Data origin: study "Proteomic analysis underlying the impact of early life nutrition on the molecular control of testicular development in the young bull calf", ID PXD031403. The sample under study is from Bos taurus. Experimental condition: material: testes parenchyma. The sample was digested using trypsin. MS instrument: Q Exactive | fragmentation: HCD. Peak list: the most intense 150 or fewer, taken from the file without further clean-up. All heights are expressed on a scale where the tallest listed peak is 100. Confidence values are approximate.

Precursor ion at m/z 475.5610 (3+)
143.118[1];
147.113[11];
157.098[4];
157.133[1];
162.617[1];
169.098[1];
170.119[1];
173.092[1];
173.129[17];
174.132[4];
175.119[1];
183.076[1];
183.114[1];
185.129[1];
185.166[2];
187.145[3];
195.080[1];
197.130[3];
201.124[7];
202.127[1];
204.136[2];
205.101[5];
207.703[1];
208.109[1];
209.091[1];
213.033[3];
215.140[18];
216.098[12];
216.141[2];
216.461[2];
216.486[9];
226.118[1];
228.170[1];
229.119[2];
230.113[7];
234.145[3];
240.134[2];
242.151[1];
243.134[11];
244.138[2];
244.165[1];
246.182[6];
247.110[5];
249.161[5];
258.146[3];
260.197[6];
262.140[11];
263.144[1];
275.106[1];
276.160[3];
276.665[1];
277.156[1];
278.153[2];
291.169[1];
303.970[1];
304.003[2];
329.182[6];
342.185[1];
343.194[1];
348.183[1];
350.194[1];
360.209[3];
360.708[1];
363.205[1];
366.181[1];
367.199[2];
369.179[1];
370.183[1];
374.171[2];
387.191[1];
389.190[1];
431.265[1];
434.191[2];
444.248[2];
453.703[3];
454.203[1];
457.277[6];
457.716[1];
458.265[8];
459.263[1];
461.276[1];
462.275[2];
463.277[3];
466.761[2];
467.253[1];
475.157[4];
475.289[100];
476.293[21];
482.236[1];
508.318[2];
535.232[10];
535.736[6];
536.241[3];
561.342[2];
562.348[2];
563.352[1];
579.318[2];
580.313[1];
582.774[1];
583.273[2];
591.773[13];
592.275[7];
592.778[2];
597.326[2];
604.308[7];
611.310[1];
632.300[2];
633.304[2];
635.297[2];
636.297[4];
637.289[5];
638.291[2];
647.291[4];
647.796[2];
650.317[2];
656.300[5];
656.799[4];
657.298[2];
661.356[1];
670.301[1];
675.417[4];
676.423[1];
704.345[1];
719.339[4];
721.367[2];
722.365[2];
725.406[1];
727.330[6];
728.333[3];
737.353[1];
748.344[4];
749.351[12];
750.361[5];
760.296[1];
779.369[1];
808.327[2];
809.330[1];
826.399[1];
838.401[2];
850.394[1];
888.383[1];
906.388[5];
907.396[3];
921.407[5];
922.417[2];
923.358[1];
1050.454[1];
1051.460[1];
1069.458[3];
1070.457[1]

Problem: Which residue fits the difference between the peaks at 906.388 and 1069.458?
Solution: Observed 163.070, residue mass 163.063, matched to tyrosine (Y).

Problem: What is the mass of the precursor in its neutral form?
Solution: Neutral mass = 3 × (m/z − 1.00728) = 1423.661 Da.

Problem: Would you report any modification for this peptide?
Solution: No modification to report.

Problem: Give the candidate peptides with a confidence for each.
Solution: LELYSNRDGDDK
How sure: near certain

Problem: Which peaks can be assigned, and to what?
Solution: 147.113 is y(1), 262.140 is y(2), 434.191 is y(4), 906.388 is y(8), 453.703 is y(8)^2+, 1069.458 is y(9), 535.232 is y(9)^2+, 591.773 is y(10)^2+, 656.300 is y(11)^2+, 243.134 is b(2), 888.383 is y(8)-H2O, 582.774 is y(10)-H2O^2+, 647.291 is y(11)-H2O^2+, 215.140 is a(2), 216.141 is a(2) isotope, 244.138 is b(2) isotope, 263.144 is y(2) isotope, 454.203 is y(8)^2+ isotope, 535.736 is y(9)^2+ isotope, 536.241 is y(9)^2+ 2nd isotope, 592.275 is y(10)^2+ isotope, 592.778 is y(10)^2+ 2nd isotope, 647.796 is y(11)-H2O^2+ isotope, 656.799 is y(11)^2+ isotope, 657.298 is y(11)^2+ 2nd isotope, 907.396 is y(8) isotope, 1070.457 is y(9) isotope

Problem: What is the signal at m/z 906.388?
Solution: The peak at m/z 906.388 belongs to y(8), i.e. the last 8 residues (SNRDGDDK), charge 1+.

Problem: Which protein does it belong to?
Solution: Transmembrane 9 superfamily member 4 (TM9SF4, A5D7E2), residues 144 to 155.